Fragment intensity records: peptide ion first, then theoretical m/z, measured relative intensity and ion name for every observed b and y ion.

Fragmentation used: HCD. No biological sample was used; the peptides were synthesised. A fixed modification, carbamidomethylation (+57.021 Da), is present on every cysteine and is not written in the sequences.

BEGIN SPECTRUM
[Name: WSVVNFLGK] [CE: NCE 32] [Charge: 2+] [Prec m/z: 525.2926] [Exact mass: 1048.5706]
# m/z	RelativeIntensity	assignment
863.499	999	y8
677.398	739	y6
776.466	679	y7
578.330	470	y5
204.134	450	y2
317.218	270	y3
274.119	230	b2
464.287	230	y4
147.113	90	y1
373.187	40	b3
432.253	30	y8^2
339.203	10	y6^2
END SPECTRUM

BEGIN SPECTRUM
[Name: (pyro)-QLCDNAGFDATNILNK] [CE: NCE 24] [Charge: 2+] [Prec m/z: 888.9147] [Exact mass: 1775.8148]
# m/z	RelativeIntensity	assignment
888.479	999	y8
685.261	240	b6
1092.568	180	y10
374.240	120	y3
261.156	90	y2
385.154	60	b3
742.282	60	b7
614.224	50	b5
1403.590	50	b13
601.367	40	y5
702.414	40	y6
1035.547	40	y9
1163.605	40	y11
147.113	30	y1
773.452	30	y7
487.324	20	y4
500.181	20	b4
1277.648	20	y12
776.857	10	y14^2
END SPECTRUM

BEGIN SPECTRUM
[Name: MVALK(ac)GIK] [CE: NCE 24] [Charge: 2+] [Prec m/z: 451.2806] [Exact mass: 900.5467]
# m/z	RelativeIntensity	assignment
671.445	999	y6
231.116	330	b2
770.513	180	y7
600.408	100	y5
487.324	70	y4
302.153	60	b3
317.218	50	y3
147.113	30	y1
336.226	30	y6^2
385.760	30	y7^2
END SPECTRUM

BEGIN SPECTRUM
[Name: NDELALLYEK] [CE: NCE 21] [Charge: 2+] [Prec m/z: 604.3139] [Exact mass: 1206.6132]
# m/z	RelativeIntensity	assignment
736.424	999	y6
230.077	779	b2
359.120	699	b3
849.508	649	y7
978.551	539	y8
665.387	470	y5
552.303	400	y4
439.219	370	y3
472.204	370	b4
543.241	190	b5
656.325	130	b6
276.155	120	y2
769.409	90	b7
147.113	80	y1
1093.578	80	y9
547.292	50	y9^2
932.472	30	b8
1061.515	20	b9
425.258	10	y7^2
489.779	10	y8^2
END SPECTRUM

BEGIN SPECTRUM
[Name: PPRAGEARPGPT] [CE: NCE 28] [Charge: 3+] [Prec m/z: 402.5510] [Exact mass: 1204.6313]
# m/z	RelativeIntensity	assignment
554.797	999	y11^2
495.267	749	b10^2
418.230	150	b8^2
598.331	110	y6
371.193	70	y4
217.118	60	y2
479.272	60	b5
304.661	50	b6^2
608.315	50	b6
527.294	30	y5
240.140	20	b5^2
422.251	20	b4
506.270	20	y10^2
855.432	20	y9
120.066	10	y1
340.180	10	b7^2
727.373	10	y7
784.395	10	y8
END SPECTRUM

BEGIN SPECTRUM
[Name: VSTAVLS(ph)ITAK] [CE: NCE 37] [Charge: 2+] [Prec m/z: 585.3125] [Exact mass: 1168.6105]
# m/z	RelativeIntensity	assignment
147.113	999	y1
319.198	649	y3
187.108	579	b2
218.150	380	y2
359.193	360	b4
432.282	350	y4
811.432	230	y7
712.364	200	y6
882.470	190	y8
599.280	150	y5
288.155	140	b3
END SPECTRUM

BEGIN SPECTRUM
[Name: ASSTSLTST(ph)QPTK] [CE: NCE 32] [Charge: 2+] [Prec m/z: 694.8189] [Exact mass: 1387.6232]
# m/z	RelativeIntensity	assignment
842.366	999	y7
345.213	989	y3
1042.482	599	y9
955.450	450	y8
159.076	290	b2
741.318	290	y6
473.272	220	y4
1143.529	180	y10
147.113	150	y1
1230.561	130	y11
654.286	100	y5
347.156	80	b4
248.160	70	y2
434.188	60	b5
648.320	50	b7
END SPECTRUM

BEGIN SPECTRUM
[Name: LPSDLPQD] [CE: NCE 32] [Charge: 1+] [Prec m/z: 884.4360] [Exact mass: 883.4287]
# m/z	RelativeIntensity	assignment
359.156	999	y3
413.203	669	b4
526.287	330	b5
262.103	110	y2
211.144	70	b2
771.352	70	y7
472.240	60	y4
298.176	30	b3
623.340	30	b6
751.398	30	b7
END SPECTRUM

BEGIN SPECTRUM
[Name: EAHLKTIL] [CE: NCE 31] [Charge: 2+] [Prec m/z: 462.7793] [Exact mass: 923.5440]
# m/z	RelativeIntensity	assignment
362.739	999	y6^2
132.102	979	y1
338.146	879	b3
680.373	569	b6
451.230	450	b4
474.329	360	y4
579.325	340	b5
397.232	310	b7^2
245.186	290	y2
398.258	280	y7^2
587.413	280	y5
793.457	180	b7
724.472	150	y6
END SPECTRUM

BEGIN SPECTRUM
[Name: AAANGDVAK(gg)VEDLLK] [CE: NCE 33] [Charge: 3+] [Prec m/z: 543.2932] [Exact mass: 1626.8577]
# m/z	RelativeIntensity	assignment
716.419	999	y6
143.081	819	b2
1029.594	699	y8
617.350	619	y5
958.557	430	y7
147.113	330	y1
488.308	260	y4
515.301	260	y8^2
260.197	220	y2
650.859	220	y11^2
743.399	200	y13^2
1128.662	190	y9
373.281	180	y3
479.782	160	y7^2
707.880	160	y12^2
564.835	120	y9^2
214.119	110	b3
1300.711	90	y11
1243.689	80	y10
622.348	70	y10^2
778.918	70	y14^2
500.210	60	b6
328.162	30	b4
670.315	30	b8
END SPECTRUM

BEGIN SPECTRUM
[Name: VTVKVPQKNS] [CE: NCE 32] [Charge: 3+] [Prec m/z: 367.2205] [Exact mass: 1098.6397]
# m/z	RelativeIntensity	assignment
573.299	999	y5
348.188	440	y3
428.287	310	b4
672.367	260	y6
201.123	240	b2
800.462	160	y7
476.246	90	y4
220.093	80	y2
287.153	80	y5^2
400.735	80	y7^2
106.050	50	y1
END SPECTRUM

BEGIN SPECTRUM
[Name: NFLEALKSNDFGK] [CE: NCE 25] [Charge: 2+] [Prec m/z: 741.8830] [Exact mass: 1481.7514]
# m/z	RelativeIntensity	assignment
262.119	999	b2
351.203	999	y3
611.327	999	y11^2
1108.563	999	y10
375.203	749	b3
667.305	749	y6
795.400	749	y7
979.521	749	y9
1221.647	749	y11
504.245	500	b4
575.282	500	b5
908.484	500	y8
1132.563	500	b10
204.134	250	y2
684.862	250	y12^2
END SPECTRUM

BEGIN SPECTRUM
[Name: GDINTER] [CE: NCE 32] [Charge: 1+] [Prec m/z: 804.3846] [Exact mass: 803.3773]
# m/z	RelativeIntensity	assignment
632.336	999	y5
175.119	300	y1
286.140	40	b3
304.162	30	y2
405.209	30	y3
501.230	30	b5
END SPECTRUM